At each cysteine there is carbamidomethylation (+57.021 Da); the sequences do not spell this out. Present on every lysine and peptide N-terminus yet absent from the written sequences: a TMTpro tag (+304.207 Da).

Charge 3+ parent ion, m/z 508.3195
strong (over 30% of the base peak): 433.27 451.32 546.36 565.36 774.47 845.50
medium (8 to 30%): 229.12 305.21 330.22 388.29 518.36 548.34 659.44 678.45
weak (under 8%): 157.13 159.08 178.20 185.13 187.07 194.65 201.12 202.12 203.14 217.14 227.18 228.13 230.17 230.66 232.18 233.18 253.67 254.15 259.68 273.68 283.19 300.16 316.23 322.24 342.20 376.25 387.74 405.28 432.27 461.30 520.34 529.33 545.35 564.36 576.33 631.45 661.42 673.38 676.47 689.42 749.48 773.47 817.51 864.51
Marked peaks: y1 +K = 451.32; y2 +N = 565.36; y2 2+ = 283.19; y3 +I = 678.45; y4 +A = 749.48; y5 +D = 864.51; b1 +Q = 433.27; b2 +I = 546.36; b3 +I = 659.44; b4 +D = 774.47; b5 +A = 845.50; y2-NH3 = 548.34; y3-NH3 = 661.42; b2-NH3 = 529.33; a1 = 405.28; a2 = 518.36; a3 = 631.45; a5 = 817.51; internal-AI-CO = 157.13; internal-DA-CO = 159.08; internal-AI = 185.13; internal-DA = 187.07; internal-ID-CO = 201.12; internal-II = 227.18; internal-IN = 228.13; internal-ID = 229.12; internal-IDA = 300.16; internal-IID = 342.20; intact tag = 305.21
Top candidate: QIIDAINK, 99%
Modifications: only the fixed ones
Chemical formula: C56[13C]14H121N13[15N]4O19
Monoisotopic mass: 1521.9376 Da
Precursor error: -0.6 ppm
Share of listed intensity explained: 86%
Cleavages seen: 7 of 7
Protein: Collagen alpha-3(VI) chain (Col6a3, E9PWQ3)
Position in protein: 1698-1705
Observed mass: 1521.937 Da

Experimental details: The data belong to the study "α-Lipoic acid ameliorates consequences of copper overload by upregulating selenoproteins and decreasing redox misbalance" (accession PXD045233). Source organism: Mus musculus. Conditions of this sample: strain: 3T3-L1; material: preadipocytes; method: TMTpro labelling, no fractionation. The proteins were cleaved with trypsin. The experiment used HCD for fragmentation.